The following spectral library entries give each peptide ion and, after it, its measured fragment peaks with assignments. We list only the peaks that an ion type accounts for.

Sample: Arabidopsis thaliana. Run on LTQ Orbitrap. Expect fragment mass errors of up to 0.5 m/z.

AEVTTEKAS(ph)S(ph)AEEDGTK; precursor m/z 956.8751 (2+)
908.19/100 precursor-H3PO4²⁺
899.27/26 y8-NH3
830.45/6 b8
1056.35/5 y10-H3PO4
1510.79/4 b14-H3PO4
1066.63/3 b10-H3PO4
305.25/3 y3
613.34/3 b6-H2O
1493.57/3 b13
1184.53/2 y11-H3PO4
1057.53/2 y10-H3PO4 iso1
Assignment confidence: 0.95